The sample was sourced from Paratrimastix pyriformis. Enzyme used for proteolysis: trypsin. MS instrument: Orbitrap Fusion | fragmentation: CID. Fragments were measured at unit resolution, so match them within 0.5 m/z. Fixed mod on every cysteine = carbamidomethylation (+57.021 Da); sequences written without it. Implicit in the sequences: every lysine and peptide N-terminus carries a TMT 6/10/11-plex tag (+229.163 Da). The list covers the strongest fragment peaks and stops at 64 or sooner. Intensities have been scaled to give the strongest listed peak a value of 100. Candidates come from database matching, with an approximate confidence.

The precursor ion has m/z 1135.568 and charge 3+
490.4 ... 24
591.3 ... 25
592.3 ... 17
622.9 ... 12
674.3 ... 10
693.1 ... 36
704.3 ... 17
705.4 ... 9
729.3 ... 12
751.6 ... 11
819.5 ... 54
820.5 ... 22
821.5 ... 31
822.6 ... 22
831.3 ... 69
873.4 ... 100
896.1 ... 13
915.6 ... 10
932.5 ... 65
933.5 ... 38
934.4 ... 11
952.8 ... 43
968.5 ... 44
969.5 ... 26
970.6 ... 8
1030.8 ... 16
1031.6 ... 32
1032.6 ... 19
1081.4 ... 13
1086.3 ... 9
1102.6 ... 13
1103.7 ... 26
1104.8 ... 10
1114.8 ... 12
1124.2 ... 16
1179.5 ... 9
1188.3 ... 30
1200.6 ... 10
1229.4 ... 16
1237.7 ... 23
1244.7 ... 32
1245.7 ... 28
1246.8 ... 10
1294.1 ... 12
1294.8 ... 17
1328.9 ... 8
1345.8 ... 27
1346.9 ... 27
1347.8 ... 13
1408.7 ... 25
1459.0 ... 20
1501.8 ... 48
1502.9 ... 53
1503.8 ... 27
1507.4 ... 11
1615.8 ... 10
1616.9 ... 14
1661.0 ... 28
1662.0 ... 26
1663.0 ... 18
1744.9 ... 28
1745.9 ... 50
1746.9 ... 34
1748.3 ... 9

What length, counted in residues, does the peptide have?
25 residues long.

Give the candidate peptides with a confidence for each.
QDSNFFYLTGVNEPDCWAVLDLTNK
Match probability: 99%

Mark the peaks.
{"490.4": "y2", "591.3": "y3", "819.5": "y5", "932.5": "y6", "1031.6": "y7", "1102.6": "y8", "1661.0": "y12", "831.3": "y12 2+", "952.8": "y14 2+", "1030.8": "y16 2+", "1081.4": "y17 2+", "674.3": "b4", "821.5": "b5", "968.5": "b6", "1244.7": "b8", "1345.8": "b9", "1501.8": "b11", "751.6": "b11 2+", "1615.8": "b12", "1744.9": "b13", "1103.7": "a7", "820.5": "y5 M+1", "933.5": "y6 M+1", "969.5": "b6 M+1", "1032.6": "y7 M+1", "1245.7": "b8 M+1", "1346.9": "b9 M+1", "1502.9": "b11 M+1", "1662.0": "y12 M+1"}

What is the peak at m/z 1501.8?
That peak, m/z 1501.8, is b11: the first 11 residues (QDSNFFYLTGV), charge 1+.